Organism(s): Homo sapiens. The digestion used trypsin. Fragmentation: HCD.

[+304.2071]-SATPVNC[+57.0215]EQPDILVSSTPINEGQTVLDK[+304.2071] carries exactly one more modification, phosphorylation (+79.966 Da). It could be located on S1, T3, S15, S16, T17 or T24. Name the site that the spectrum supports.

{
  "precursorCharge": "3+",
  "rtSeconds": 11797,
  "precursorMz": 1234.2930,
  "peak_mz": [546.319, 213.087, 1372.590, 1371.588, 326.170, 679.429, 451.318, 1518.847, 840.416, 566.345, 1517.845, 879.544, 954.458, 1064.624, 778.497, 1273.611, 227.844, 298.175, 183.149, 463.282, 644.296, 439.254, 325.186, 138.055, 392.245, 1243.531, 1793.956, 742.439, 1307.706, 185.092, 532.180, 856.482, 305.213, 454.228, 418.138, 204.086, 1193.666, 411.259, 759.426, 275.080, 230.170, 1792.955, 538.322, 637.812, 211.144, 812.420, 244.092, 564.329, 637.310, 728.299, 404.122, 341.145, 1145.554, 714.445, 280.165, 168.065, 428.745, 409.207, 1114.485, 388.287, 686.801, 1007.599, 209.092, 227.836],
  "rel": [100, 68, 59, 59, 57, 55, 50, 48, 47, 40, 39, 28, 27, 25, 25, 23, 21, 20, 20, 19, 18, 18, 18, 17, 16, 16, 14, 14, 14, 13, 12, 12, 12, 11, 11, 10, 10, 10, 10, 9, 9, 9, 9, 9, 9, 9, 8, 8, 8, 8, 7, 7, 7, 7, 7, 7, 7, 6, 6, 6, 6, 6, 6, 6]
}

The modification is assigned to T3: [+304.2071]-SAT[+79.9663]PVNC[+57.0215]EQPDILVSSTPINEGQTVLDK[+304.2071]. ion(s): b_1 at 392.245 and b_2 at 463.282 | fits: T3 | does not fit: S1. The site that agrees with b_5 at 840.416, b_6 at 954.458 and b_9 at 1371.588 is T3 and not S15. Evidence: b_5 at 840.416, b_6 at 954.458 and b_9 at 1371.588. Fits T3. Does not fit S16.

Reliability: 0.99
Ions assigned:
451.318,y_1 +K[+304.2071]
566.345,y_2 +D
679.429,y_3 +L
778.497,y_4 +V
879.544,y_5 +T
1007.599,y_6 +Q
1064.624,y_7 +G
1193.666,y_8 +E
1307.706,y_9 +N
1517.845,y_11 +PI
759.426,y_11^2
1792.955,y_14 +SST
392.245,b_1 +[+304.2071]-S
463.282,b_2 +A
644.296,b_3 +T[+79.9663]
840.416,b_5 +PV
954.458,b_6 +N
1114.485,b_7 +C[+57.0215]
1243.531,b_8 +E
1371.588,b_9 +Q
546.319,b_3-H3PO4
742.439,b_5-H3PO4
856.482,b_6-H3PO4
1145.554,b_8-H3PO4
1273.611,b_9-H3PO4
812.420,a_5
183.149,PI-CO internal
185.092,PD-CO internal
211.144,PI internal
213.087,PD internal
244.092,NE internal
275.080,NC[+57.0215] internal
325.186,PIN internal
326.170,PDI internal
341.145,QPD internal
404.122,NC[+57.0215]E internal
418.138,C[+57.0215]EQ internal
439.254,PDIL internal
454.228,QPDI internal
532.180,NC[+57.0215]EQ internal
538.322,PDILV internal
728.299,PVNC[+57.0215]EQ internal
305.213,intact tag
1372.590,b_9 13C
1518.847,y_11 13C
1793.956,y_14 13C